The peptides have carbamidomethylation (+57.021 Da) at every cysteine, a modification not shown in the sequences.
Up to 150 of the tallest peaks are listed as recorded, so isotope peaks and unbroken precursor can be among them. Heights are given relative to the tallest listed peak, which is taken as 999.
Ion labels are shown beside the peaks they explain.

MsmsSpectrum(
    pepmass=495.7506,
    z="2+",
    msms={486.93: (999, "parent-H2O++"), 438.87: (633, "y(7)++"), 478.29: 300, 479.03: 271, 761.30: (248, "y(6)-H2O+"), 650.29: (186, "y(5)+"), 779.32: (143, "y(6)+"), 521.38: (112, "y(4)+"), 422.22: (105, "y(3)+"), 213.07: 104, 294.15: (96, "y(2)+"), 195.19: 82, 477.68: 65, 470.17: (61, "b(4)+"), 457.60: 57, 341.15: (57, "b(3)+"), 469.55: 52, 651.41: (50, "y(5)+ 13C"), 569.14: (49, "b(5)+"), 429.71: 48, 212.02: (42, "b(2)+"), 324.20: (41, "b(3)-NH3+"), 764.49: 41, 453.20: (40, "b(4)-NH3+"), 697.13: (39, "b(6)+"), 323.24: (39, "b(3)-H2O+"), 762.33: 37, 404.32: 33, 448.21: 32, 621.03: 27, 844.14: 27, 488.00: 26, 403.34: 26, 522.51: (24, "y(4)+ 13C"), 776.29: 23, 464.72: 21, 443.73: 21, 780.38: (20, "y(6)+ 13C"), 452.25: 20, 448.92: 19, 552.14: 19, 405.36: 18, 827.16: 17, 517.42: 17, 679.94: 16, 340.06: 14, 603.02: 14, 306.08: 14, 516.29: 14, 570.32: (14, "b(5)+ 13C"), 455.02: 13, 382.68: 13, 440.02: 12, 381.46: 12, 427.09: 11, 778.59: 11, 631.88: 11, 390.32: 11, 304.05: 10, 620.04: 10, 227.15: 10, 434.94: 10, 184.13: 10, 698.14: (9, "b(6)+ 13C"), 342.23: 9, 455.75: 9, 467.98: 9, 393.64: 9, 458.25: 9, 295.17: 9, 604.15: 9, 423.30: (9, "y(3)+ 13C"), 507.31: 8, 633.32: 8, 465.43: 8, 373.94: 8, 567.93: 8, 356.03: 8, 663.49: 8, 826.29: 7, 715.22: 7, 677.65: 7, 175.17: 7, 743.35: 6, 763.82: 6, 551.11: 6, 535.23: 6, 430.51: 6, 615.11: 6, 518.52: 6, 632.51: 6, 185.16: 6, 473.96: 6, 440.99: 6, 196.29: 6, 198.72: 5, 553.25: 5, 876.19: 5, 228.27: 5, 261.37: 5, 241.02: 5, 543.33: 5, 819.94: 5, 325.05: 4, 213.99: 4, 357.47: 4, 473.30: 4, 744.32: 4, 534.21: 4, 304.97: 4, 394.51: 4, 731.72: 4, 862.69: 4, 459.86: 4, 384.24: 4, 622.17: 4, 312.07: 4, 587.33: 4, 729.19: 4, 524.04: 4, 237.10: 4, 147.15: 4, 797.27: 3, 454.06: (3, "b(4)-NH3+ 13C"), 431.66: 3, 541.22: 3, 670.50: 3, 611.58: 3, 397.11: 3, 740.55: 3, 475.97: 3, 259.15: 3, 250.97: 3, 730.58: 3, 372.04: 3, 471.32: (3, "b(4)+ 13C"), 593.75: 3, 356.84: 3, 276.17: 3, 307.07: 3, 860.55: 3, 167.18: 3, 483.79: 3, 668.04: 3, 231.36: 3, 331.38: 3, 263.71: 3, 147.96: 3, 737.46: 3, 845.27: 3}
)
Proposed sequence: NPEEVQFK
Reliability: 99%
Modified residues: none; Monoisotopic mass: 989.4818 Da; Mass error: +4.9 ppm; Matched intensity: 60%; Bond coverage: 6 of 7

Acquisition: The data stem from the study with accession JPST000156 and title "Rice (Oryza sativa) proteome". Taxonomy: Oryza sativa. Recorded for this sample: material: undifferentiated cultured cells; extract: tryptic digest; fraction: SCX fraction 2. enzyme=trypsin. What were the spectra measured on? LTQ Orbitrap. Fragment m/z values are accurate only to about 0.5.